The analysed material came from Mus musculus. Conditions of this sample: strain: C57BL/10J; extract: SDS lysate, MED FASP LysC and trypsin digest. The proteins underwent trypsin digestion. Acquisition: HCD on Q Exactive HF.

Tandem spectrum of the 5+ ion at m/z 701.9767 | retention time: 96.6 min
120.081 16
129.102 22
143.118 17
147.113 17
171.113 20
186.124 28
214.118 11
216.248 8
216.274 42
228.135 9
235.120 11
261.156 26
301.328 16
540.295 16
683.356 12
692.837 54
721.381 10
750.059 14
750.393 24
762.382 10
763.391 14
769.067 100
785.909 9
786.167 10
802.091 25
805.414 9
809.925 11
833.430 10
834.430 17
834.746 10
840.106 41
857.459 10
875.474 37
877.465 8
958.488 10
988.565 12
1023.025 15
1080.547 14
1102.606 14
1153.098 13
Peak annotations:
129.102  y1-H2O+
143.118  a2+
147.113  y1+
171.113  b2+
186.124  int NV-CO
214.118  int NV
228.135  int IN
235.120  int PH
261.156  y2+
540.295  y9++
683.356  y17+++
750.059  y19+++
750.393  y19+++ isotope
769.067  y20+++
802.091  y21+++
840.106  y22+++
857.459  b9-H2O+
875.474  b9+
988.565  b10+
1102.606  b11+
1153.098  y20++
Interpretation: GLVPHNGSLINVGSLLQRAEQQDSGRLYLENK
Match confidence: good, 90%
PTMs: none | Calculated mass: 3504.8437 Da | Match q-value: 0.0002 | Taxon: Mus musculus | Neutral mass: 3504.847 Da | Residues the ladder does not order: G1-L2, V3-L9, S14-L15, L16-D23, S24-E30